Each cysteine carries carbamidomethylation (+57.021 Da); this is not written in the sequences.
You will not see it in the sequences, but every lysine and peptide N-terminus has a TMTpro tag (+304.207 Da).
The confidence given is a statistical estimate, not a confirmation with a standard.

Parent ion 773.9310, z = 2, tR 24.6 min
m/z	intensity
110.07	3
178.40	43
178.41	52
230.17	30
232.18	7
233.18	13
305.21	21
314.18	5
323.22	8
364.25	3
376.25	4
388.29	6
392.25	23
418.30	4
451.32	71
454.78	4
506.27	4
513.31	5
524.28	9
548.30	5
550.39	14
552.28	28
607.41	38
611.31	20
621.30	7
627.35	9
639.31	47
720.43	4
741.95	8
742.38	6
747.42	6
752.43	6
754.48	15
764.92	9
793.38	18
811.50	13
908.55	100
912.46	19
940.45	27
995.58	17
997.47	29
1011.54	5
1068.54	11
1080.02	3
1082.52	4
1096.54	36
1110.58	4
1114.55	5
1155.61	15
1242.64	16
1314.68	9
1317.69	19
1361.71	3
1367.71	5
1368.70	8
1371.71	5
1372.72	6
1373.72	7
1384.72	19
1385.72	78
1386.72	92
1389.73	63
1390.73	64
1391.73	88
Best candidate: SCSPGFGVK [99%]
Mods: only the fixed ones; Calculated mass: 1545.8470 Da; Intensity explained: 45%; Cleavages seen: 8 of 8; From protein: Tumor necrosis factor receptor superfamily member 5 (CD40, P25942); Residues: 124-132; Species: Homo sapiens
Peak assignments: whole tag = 305.21, a1 = 364.25, b1 = 392.25, y1 = 451.32, y6²⁺ = 454.78, a2 = 524.28, y2 = 550.39, b2 = 552.28, y3 = 607.41, a3 = 611.31, b3-H2O = 621.30, b3 = 639.31, y4 = 754.48, precursor-H2O²⁺ = 764.92, b5 = 793.38, y5 = 811.50, y6 = 908.55, a6 = 912.46, b6 = 940.45, y7 = 995.58, b7 = 997.47, a8 = 1068.54, b8 = 1096.54, y8 = 1155.61

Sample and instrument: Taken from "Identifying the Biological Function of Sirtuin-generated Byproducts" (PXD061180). The sample was taken from Homo sapiens. Sample details: strain: HCT116; material: cell lysate; extract: soluble fraction after 48-58 °C heat gradient; multiplexed treatments: water control, O-acetyl-ADP-ribose, ADP-ribose, nicotinamide, NAD, AMP (1 mM each). The sample was digested using trypsin. Mass spectrometer Orbitrap Fusion Lumos, fragmentation HCD.